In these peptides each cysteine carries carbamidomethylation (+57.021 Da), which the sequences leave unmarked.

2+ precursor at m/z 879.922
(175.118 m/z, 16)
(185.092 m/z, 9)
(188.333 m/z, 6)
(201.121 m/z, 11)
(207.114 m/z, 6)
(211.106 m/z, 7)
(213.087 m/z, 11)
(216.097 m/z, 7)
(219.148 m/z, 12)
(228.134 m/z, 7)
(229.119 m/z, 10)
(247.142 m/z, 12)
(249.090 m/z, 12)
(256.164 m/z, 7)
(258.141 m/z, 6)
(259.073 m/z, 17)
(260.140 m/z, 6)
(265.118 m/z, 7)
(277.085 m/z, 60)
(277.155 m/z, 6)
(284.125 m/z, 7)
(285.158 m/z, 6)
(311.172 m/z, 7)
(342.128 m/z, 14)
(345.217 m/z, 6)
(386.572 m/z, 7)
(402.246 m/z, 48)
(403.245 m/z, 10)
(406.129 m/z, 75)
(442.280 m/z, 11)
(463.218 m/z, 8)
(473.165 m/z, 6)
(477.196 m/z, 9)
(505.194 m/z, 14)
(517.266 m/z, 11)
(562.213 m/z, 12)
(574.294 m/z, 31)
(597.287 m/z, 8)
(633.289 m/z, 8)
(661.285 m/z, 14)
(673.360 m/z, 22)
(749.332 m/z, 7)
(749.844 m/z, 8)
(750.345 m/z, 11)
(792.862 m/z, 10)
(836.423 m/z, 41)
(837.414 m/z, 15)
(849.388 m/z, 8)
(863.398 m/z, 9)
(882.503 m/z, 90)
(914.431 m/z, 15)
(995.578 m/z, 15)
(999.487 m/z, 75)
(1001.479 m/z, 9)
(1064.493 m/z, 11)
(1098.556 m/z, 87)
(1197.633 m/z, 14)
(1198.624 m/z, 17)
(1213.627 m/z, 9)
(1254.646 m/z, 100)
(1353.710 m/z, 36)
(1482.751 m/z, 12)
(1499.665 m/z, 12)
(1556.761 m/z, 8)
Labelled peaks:
ion	m/z
y12	1254.646
y10	1098.556
y9	999.487
b3	406.129
b2	277.085
y4	402.246
y8	836.423
y13	1353.710
y6	574.294
y7	673.360
b2-H2O	259.073
y1	175.118
y11	1197.633
b3-CH4SO	342.128
b4	505.194
b6	661.285
a2	249.090
b5	562.213
y14	1482.751
int EV-CO	201.121
y5	517.266
b2-CH4SO	213.087
int EV	229.119
a6	633.289
b6-CH4SO	597.287
int GVA	228.134
int EV-H2O	211.106
int VGV	256.164
Peptide: M[+15.9949]EEVGVVYYVGDGVAR - 0.99
Molecular formula: C77H119N19O26S
Backbone bonds with an ion: 12 of 15
Measured neutral mass: 1757.829 Da
Order not fixed by the main ion series: M1-E2, G13-A15

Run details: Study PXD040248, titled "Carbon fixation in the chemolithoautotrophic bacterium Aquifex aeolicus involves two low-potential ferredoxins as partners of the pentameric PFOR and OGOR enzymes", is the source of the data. Biological source: Aquifex aeolicus. Sample conditions: strain: VF5; material: cells; medium: SME mineral medium with thiosulfate under H2/CO2; time: late exponential phase; extract: total protein extract (5% SDS), S-Trap digestion. Protease: trypsin. Instrument: Q Exactive; fragmentation: HCD.